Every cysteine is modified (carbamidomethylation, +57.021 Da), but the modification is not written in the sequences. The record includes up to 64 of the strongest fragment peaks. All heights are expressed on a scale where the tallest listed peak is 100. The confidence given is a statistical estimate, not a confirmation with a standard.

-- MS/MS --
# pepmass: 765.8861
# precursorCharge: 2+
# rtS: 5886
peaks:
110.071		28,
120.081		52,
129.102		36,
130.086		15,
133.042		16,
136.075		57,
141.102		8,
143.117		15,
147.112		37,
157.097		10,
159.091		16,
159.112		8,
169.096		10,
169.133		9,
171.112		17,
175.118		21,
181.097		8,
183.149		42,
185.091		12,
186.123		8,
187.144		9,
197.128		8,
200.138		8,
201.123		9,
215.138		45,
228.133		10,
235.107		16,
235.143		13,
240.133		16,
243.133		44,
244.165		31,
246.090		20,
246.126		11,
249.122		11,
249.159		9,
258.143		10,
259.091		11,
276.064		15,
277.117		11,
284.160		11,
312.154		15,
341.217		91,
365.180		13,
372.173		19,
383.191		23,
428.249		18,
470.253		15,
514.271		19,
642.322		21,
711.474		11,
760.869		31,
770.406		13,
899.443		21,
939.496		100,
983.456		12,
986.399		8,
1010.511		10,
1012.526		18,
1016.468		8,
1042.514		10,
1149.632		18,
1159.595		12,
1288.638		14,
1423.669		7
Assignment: IEEFLEDNLSPPK 0.99
Modified residues: none; Chemical formula: C69H107N15O24; Precursor mass error: -2.4 ppm; Matched intensity: 37%; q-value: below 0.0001; From protein: Chloride intracellular channel protein (CLIC1, A0A671WYM6); Measured neutral mass: 1529.758 Da; Order not fixed by the main ion series: I1-E2, D7-L9
Annotation:
y1: 147.11
y2: 244.17
y3: 341.22
y4: 428.25
y7: 770.41
y8: 899.44
y9: 1012.53
y10: 1159.60
y11: 1288.64
b2: 243.13
b3: 372.17
y1-18: 129.10
y1-17: 130.09
a2: 215.14
imm F: 120.08

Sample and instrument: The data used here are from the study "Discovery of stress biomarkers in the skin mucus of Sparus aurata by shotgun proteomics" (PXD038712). The sample originates from Sparus aurata. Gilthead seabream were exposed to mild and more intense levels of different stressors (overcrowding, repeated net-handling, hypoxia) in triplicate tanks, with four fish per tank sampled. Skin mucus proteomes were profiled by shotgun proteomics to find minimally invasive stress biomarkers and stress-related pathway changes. Recorded for this sample: material: skin mucus; treatment: hypoxia. Enzymatic digestion was performed using trypsin. Instrument of acquisition: Q Exactive.